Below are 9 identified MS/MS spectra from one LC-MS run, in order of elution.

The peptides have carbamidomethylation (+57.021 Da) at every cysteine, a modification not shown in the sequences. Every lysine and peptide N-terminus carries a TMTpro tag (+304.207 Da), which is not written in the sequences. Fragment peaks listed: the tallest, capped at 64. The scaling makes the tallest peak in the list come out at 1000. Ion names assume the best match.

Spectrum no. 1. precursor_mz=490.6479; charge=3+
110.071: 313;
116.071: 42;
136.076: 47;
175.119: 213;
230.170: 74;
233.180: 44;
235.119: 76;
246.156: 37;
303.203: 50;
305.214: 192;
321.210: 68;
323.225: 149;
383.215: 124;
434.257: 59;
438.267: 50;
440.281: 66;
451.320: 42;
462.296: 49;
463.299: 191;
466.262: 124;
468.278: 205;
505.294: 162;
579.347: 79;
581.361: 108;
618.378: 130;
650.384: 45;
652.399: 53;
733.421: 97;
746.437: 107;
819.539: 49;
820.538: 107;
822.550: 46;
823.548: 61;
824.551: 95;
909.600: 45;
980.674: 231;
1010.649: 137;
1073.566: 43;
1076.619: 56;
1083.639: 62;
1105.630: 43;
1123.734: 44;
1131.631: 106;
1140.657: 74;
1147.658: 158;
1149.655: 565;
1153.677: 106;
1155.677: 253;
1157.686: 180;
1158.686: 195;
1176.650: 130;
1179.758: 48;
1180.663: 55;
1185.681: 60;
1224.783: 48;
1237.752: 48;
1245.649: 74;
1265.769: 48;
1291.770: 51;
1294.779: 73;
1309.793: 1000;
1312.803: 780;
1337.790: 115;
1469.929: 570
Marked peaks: 175.119 -> y1; 246.156 -> y2; 305.214 -> cleaved tag; 733.421 -> y7; 909.600 -> b3; 1010.649 -> b4; 1123.734 -> b5; 1224.783 -> b6; 1469.929 -> p
Ranking:
  KTATITAR 0.90
Matched intensity: 16%

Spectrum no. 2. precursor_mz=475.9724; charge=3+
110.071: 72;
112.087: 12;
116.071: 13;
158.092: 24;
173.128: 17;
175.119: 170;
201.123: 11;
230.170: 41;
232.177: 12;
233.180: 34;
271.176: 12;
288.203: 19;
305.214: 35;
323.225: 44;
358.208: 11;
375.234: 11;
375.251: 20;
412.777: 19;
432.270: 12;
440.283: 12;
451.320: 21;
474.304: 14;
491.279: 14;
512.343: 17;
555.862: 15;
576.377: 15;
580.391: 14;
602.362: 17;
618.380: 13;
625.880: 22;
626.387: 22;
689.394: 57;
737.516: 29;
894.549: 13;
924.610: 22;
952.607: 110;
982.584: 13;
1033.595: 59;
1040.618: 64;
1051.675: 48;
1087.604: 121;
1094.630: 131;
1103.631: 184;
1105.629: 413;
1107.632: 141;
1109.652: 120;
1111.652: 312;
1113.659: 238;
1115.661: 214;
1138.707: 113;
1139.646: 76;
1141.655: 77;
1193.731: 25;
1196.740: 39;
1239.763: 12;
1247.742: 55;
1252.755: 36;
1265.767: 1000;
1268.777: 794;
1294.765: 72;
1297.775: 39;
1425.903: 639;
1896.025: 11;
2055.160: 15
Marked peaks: 112.087 -> imm. R-NH3; 158.092 -> y1-NH3; 175.119 -> y1; 271.176 -> y2-NH3; 288.203 -> y2; 305.214 -> cleaved tag; 358.208 -> y3-NH3; 375.234 -> y3; 412.777 -> b2^2; 474.304 -> y4; 602.362 -> y5; 689.394 -> y6; 737.516 -> b1; 924.610 -> a3; 952.607 -> b3; 1051.675 -> b4; 1138.707 -> b5; 1425.903 -> p
Ranking:
  KSQVSIR 0.90
Matched intensity: 22%
Species: Rattus norvegicus

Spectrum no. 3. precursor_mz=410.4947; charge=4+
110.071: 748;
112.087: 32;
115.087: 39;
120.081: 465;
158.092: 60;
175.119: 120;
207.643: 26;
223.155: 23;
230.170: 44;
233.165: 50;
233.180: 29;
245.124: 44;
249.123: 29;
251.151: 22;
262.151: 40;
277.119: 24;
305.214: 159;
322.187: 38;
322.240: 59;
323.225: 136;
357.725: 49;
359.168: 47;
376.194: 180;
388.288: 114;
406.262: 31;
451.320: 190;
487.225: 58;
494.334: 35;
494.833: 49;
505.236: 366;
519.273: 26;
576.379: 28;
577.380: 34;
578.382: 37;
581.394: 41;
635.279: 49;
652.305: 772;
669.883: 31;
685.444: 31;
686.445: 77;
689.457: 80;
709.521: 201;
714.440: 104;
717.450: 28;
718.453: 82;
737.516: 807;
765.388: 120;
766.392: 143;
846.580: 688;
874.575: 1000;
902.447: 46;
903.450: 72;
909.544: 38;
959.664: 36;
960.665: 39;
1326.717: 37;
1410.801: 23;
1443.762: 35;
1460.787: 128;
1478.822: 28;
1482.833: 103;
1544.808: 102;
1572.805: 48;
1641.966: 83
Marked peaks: 110.071 -> imm. H; 112.087 -> imm. R-NH3; 120.081 -> imm. F; 158.092 -> y1-NH3; 175.119 -> y1; 223.155 -> int(HL-CO); 245.124 -> y2-NH3; 249.123 -> int(FE-CO); 251.151 -> int(HL); 262.151 -> y2; 277.119 -> int(FE); 305.214 -> cleaved tag; 359.168 -> y3-NH3; 376.194 -> y3; 487.225 -> y4-H2O; 494.334 -> b3^2; 505.236 -> y4; 635.279 -> y5-NH3; 652.305 -> y5; 709.521 -> a1; 737.516 -> b1; 765.388 -> y6; 846.580 -> a2; 874.575 -> b2; 902.447 -> y7; 959.664 -> a3; 960.665 -> a3 isotope
Ranking:
  KHLFENSR 0.99
Matched intensity: 73%
Species: Rattus norvegicus

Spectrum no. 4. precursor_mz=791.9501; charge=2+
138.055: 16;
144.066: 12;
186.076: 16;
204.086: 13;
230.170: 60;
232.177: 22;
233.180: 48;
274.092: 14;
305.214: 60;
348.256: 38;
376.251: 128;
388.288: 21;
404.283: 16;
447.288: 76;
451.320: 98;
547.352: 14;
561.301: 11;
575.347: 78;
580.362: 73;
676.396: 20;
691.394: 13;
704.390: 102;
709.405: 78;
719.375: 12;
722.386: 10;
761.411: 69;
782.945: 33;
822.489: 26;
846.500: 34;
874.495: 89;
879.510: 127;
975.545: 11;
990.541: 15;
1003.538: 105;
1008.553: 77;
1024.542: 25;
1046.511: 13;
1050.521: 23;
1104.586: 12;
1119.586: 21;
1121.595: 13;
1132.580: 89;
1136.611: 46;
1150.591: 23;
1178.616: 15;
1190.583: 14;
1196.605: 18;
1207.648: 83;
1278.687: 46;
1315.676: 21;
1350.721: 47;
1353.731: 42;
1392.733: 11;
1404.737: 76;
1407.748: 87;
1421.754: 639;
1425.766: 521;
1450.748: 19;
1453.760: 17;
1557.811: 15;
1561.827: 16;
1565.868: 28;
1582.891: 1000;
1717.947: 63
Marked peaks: 305.214 -> cleaved tag; 348.256 -> a1; 376.251 -> b1; 447.288 -> b2; 451.320 -> y1; 547.352 -> a3; 575.347 -> b3; 580.362 -> y2; 676.396 -> a4; 691.394 -> y3-H2O; 704.390 -> b4; 709.405 -> y3; 761.411 -> b5; 782.945 -> p-H2O^2; 822.489 -> y4; 846.500 -> a6; 874.495 -> b6; 879.510 -> y5; 975.545 -> a7; 990.541 -> y6-H2O; 1003.538 -> b7; 1008.553 -> y6; 1104.586 -> a8; 1119.586 -> y7-NH3; 1132.580 -> b8; 1136.611 -> y7; 1207.648 -> y8; 1582.891 -> p
Ranking:
  AAQEGLEEK 0.99
Matched intensity: 56%

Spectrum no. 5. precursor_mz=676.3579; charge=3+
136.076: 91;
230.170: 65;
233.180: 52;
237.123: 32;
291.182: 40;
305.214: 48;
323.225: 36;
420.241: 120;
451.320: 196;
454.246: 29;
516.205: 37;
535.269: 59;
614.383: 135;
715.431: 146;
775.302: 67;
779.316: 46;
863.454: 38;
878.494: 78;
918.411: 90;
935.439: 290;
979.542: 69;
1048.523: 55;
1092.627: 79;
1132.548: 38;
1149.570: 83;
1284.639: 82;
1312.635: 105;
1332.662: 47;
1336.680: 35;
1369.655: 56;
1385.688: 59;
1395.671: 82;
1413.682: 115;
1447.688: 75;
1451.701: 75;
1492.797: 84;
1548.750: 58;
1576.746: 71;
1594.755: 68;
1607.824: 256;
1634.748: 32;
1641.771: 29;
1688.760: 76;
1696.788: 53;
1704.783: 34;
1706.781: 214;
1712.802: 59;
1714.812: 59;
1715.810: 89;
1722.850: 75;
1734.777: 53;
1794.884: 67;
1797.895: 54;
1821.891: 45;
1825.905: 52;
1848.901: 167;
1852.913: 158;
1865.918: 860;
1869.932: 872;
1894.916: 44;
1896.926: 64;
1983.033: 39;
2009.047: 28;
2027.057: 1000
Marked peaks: 136.076 -> imm. Y; 305.214 -> cleaved tag; 420.241 -> b1; 451.320 -> y1; 516.205 -> int(DRED); 535.269 -> b2; 614.383 -> y2; 715.431 -> y3; 878.494 -> y4; 918.411 -> b5-NH3; 935.439 -> b5; 979.542 -> y5; 1048.523 -> b6; 1092.627 -> y6; 1132.548 -> b7-NH3; 1149.570 -> b7; 1284.639 -> a8; 1312.635 -> b8; 1385.688 -> a9; 1395.671 -> b9-H2O; 1413.682 -> b9; 1492.797 -> y9; 1548.750 -> a10; 1576.746 -> b10; 1607.824 -> y10; 2027.057 -> p
Ranking:
  DDREDITYTYK 0.99
Matched intensity: 47%
Species: Rattus norvegicus

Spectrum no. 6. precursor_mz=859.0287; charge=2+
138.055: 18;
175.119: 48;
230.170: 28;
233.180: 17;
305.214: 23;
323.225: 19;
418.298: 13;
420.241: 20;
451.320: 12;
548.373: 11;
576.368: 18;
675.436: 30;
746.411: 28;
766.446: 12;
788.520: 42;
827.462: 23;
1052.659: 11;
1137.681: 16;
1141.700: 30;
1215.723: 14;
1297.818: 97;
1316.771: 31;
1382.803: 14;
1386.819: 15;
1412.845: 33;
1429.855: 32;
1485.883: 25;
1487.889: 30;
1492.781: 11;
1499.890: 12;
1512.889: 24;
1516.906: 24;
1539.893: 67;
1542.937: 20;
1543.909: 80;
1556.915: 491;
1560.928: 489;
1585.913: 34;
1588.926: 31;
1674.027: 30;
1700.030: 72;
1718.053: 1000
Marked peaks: 175.119 -> y1; 305.214 -> cleaved tag; 420.241 -> b1; 766.446 -> y6; 1052.659 -> b4; 1215.723 -> b5; 1297.818 -> y8; 1316.771 -> b6; 1429.855 -> b7; 1542.937 -> b8
Ranking:
  DKVTYTLLR 0.90
Matched intensity: 10%

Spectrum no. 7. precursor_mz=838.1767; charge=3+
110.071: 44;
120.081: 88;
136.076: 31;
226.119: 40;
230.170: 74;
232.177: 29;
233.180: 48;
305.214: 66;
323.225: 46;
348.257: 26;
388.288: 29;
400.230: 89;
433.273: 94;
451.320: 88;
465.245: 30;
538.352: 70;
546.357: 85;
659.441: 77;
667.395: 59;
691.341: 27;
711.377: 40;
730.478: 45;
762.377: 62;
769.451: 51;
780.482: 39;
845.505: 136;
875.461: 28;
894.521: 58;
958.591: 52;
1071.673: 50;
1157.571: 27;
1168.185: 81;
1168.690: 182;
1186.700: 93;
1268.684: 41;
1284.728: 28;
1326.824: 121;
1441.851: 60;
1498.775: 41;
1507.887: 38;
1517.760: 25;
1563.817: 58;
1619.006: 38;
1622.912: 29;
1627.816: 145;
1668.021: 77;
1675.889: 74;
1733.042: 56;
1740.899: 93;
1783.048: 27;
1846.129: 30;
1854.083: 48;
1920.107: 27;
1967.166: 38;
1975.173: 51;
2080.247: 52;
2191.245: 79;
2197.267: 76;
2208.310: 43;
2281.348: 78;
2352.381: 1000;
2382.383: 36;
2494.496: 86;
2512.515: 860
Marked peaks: 305.214 -> cleaved tag; 433.273 -> b1; 451.320 -> y1; 538.352 -> y2; 546.357 -> b2; 659.441 -> b3; 667.395 -> y3; 730.478 -> b4; 769.451 -> y8-NH3^2; 780.482 -> y4; 845.505 -> b5; 894.521 -> y5; 958.591 -> b6; 1071.673 -> b7; 1168.690 -> b8-H2O; 1186.700 -> b8; 1326.824 -> y6; 1441.851 -> y7; 1619.006 -> b9; 1668.021 -> y9; 1733.042 -> b10; 1783.048 -> y10; 1846.129 -> b11; 1854.083 -> y11; 1967.166 -> y12; 1975.173 -> b12; 2080.247 -> y13; 2512.515 -> p
Ranking:
  QLLADLIDKNLESK 0.99
Matched intensity: 49%

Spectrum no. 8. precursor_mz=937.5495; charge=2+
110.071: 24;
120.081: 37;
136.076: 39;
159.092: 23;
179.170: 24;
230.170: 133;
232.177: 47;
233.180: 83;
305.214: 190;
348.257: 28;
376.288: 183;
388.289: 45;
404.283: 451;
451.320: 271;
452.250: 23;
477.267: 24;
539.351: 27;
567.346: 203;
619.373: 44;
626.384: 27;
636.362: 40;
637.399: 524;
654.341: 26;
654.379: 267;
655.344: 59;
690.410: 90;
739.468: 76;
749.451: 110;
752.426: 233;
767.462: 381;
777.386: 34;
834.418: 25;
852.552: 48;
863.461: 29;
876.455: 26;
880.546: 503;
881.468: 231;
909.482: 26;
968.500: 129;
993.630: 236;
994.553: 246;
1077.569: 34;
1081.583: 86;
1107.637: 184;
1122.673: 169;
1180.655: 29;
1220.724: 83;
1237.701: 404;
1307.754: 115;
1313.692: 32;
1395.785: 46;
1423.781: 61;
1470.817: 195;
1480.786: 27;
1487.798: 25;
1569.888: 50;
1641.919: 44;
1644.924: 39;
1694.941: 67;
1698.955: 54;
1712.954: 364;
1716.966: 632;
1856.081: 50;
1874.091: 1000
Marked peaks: 136.076 -> imm. Y; 159.092 -> imm. W; 305.214 -> cleaved tag; 376.288 -> a1; 404.283 -> b1; 451.320 -> y1; 539.351 -> a2; 567.346 -> b2; 626.384 -> a3; 636.362 -> b3-H2O; 637.399 -> y2; 654.379 -> b3; 739.468 -> a4; 749.451 -> b4-H2O; 752.426 -> y3; 767.462 -> b4; 852.552 -> a5; 863.461 -> y4-H2O; 880.546 -> b5; 881.468 -> y4; 993.630 -> b6; 994.553 -> y5; 1107.637 -> y6; 1122.673 -> b7; 1220.724 -> y7; 1237.701 -> b8; 1307.754 -> y8; 1395.785 -> a9; 1423.781 -> b9; 1470.817 -> y9; 1874.091 -> p
Ranking:
  VYSLLLEDWK 0.99
Matched intensity: 73%

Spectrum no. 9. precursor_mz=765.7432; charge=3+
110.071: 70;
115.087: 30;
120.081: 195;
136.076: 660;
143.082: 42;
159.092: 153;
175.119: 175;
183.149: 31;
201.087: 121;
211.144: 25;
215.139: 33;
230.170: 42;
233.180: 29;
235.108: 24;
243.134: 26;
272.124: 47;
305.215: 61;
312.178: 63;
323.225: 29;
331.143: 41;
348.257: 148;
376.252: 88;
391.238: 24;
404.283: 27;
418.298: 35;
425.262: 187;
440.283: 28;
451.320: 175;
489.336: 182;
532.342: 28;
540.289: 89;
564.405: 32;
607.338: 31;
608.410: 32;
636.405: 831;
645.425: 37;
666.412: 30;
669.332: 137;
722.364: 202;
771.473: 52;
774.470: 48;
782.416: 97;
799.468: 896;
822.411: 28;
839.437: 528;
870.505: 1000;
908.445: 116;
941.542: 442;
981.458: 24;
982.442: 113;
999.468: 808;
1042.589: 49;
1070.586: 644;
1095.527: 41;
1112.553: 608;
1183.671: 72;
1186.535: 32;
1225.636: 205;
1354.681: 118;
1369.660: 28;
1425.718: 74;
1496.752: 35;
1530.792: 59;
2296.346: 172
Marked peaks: 110.071 -> imm. H; 115.087 -> int(AA-CO); 120.081 -> imm. F; 136.076 -> imm. Y; 143.082 -> int(AA); 175.119 -> y1; 201.087 -> int(AE); 215.139 -> int(EI-CO); 235.108 -> int(YA); 243.134 -> int(EI); 272.124 -> int(AAE); 305.215 -> cleaved tag; 312.178 -> y2; 331.143 -> int(LCG); 348.257 -> a1; 376.252 -> b1; 425.262 -> y3; 489.336 -> b2; 540.289 -> y4; 608.410 -> a3; 636.405 -> b3; 669.332 -> y5; 771.473 -> a4; 782.416 -> y6; 799.468 -> b4; 822.411 -> y7-NH3; 839.437 -> y7; 870.505 -> b5; 941.542 -> b6; 981.458 -> y8-H2O; 982.442 -> y8-NH3; 999.468 -> y8; 1042.589 -> a7; 1070.586 -> b7; 1095.527 -> y9-NH3; 1112.553 -> y9; 1183.671 -> b8; 1225.636 -> y10; 1354.681 -> y11; 1425.718 -> y12; 1496.752 -> y13
Ranking:
  ALFYAAEILCGLEDLHR 0.99
Matched intensity: 87%
Species: Rattus norvegicus

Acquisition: The sample is from Rattus norvegicus. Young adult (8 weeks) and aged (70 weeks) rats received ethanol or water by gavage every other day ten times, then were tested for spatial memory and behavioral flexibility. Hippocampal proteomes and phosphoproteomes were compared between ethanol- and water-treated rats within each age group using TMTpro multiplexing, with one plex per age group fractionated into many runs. Digestion enzyme: trypsin. MS/MS acquired on Q Exactive HF.